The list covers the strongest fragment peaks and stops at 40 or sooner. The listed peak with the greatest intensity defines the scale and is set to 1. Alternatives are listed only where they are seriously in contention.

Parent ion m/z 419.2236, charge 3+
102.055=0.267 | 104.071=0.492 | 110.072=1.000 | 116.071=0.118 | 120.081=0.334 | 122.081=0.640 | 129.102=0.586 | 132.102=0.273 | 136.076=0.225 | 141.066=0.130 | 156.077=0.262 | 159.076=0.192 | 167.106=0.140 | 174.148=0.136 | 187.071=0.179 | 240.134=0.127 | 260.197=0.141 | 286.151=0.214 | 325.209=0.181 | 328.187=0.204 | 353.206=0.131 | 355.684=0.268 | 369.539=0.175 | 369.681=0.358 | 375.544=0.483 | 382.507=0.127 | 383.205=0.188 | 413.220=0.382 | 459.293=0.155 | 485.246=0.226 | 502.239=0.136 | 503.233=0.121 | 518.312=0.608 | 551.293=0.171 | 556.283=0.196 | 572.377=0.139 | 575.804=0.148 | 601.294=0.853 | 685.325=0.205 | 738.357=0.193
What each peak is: 102.055 is imm(E), 110.072 is imm(H), 286.151 is b2, 328.187 is y5(2+), 369.681 is b6(2+), 413.220 is precursor-H2O(3+), 518.312 is y4, 601.294 is b5, 738.357 is b6
Sequence: REISDHVLRM (90%)
Calculated mass: 1254.6503 Da; Precursor error: -1.0 ppm; Intensity explained: 37%; Bond coverage: 3 of 9; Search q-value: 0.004; Taxon: Homo sapiens; Order not shown by the fragments: R1-E2, I3-D5, V7-M10
Further peaks fit a co-eluting peptide: REAQAELAQKL, 3+, precursor 419.57. Ions: 132.102 is y1, 260.197 is y2, 459.293 is y4, 485.246 is b4, 556.283 is b5, 572.377 is y5, 685.325 is b6

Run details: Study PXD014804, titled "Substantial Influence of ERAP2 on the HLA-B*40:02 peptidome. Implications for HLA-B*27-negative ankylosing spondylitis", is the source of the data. The material is from Homo sapiens. Conditions of this sample: strain: HMy2.C1R transfected with HLA-B*40:02; material: B lymphoblastoid cells; extract: HLA class I-bound peptides (W6/32 immunoaffinity, acid elution). These peptides were analyzed without prior protease digestion. The spectra come from Q Exactive, and fragmentation was by HCD.